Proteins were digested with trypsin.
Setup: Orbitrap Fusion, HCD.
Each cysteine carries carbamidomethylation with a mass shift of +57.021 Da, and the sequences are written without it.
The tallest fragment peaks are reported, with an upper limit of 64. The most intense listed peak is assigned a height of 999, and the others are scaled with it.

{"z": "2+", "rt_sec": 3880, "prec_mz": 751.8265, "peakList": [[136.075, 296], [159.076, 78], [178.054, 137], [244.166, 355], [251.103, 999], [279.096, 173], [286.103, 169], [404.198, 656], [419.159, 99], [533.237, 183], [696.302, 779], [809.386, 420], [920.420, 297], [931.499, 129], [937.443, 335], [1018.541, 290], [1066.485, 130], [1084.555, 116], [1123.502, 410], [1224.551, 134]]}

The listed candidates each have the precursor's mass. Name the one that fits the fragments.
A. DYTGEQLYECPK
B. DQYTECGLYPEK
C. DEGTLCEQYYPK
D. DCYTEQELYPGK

Result: A, DYTGEQLYECPK. Matched b and y ions: 10 for A, 0 for B, 1 for C and 0 for D.

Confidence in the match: very strong
Assigned peaks:
| m/z | ion |
|---|---|
| 244.17 | y2 |
| 404.20 | y3 |
| 533.24 | y4 |
| 696.30 | y5 |
| 809.39 | y6 |
| 937.44 | y7 |
| 1066.49 | y8 |
| 1123.50 | y9 |
| 1224.55 | y10 |
| 279.10 | b2 |
| 920.42 | y7-17 |
| 419.16 | b4-18 |
| 251.10 | a2 |
| 159.08 | int. TG |
| 136.08 | imm. Y |